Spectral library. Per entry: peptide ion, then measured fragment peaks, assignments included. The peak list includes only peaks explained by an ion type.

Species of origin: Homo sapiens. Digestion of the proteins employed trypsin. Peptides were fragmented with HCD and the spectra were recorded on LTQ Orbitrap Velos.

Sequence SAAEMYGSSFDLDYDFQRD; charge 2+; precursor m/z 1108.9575
(131.08,24%) a2
(136.07,64%) immonium Y
(159.08,55%) b2
(201.09,58%) int. AE
(230.11,85%) b3
(359.16,89%) b4
(565.27,79%) y4
(680.30,25%) y5
(843.36,75%) y6
(958.39,29%) y7
(1071.46,30%) y8
(1333.55,30%) y10
(1420.60,34%) y11
(1507.64,38%) y12
(1564.65,100%) y13
(1727.71,64%) y14
Estimated probability: 0.99

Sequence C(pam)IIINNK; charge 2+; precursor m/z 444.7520
(129.10,21%) y1-18
(147.06,26%) a1
(147.11,6%) y1
(199.18,13%) int. II-28
(227.18,12%) int. II
(228.13,4%) int. IN
(229.09,6%) int. NN
(244.13,8%) y2-17
(260.14,100%) a2
(261.16,21%) y2
(288.14,18%) b2
(341.22,6%) int. IIN
(358.17,15%) y3-17
(375.20,38%) y3
(401.22,5%) b3
(471.26,5%) y4-17
(488.28,23%) y4
(584.34,4%) y5-17
(601.37,28%) y5
(714.45,4%) y6
Estimated probability: 0.90